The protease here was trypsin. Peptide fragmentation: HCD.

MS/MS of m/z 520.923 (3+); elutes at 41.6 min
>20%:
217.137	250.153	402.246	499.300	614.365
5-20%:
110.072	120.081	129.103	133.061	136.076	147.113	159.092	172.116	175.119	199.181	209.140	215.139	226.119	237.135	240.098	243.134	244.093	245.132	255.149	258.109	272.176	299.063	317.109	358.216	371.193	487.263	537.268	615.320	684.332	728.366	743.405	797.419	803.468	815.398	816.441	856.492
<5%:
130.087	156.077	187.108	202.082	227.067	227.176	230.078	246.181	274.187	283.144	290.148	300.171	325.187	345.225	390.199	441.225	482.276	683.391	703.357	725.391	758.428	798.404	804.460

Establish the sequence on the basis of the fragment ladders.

The precursor is at m/z 520.923, its charge is 3+, and its neutral mass is 1559.747 Da.

y series from the C-terminal end, starting value H2O + H+ (19.018):
y1 175.119: +156.101 = R
y2 274.187: +99.068 = V
y3 345.225: +71.038 = A
y4 402.246: +57.021 = G
y5 499.300: +97.054 = P
y7 728.366: +229.066 = a gap that fits D + N (order open)
y8 815.398: +87.032 = S
Step from the final y ion to the whole peptide (MH+): 745.36 = residues left unassigned

From the N-terminus, the b series, with one proton (1.007) as its origin:
b2 245.132: +244.125 = a gap that fits F + P, or L/I + M (order open)
b3 358.216: +113.084 = L/I
b4 487.263: +129.047 = E
b5 615.320: +128.057 = Q

Across the two ladders, b 615.320 to the complement of y 815.398: 131.04 = M

These steps get as far as (244.125 Da)LEQMS(229.066 Da)PGAVR, leaving the gaps open. Any L could be I.

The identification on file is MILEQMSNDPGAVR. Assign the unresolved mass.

244.125 = MI (calculated 244.125)
229.066 = ND (calculated 229.070)
Whole peptide: calculated 1559.744 Da, measured 1559.747.

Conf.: 99%
Assigned peaks:
499.300  y5
217.137  a2
402.246  y4
250.153  y5++
245.132  b2
175.119  y1
371.193  int LEQ
243.134  int LE
815.398  y8
199.181  int IL-CO
358.216  b3
615.320  b5
226.119  int PGA
728.366  y7
215.139  int LE-CO
487.263  b4
240.098  int EQ-H2O
258.109  int EQ
317.109  int SND
227.176  int IL
482.276  y5-NH3
345.225  y3
202.082  int SN
325.187  int PGAV
274.187  y2
230.078  int ND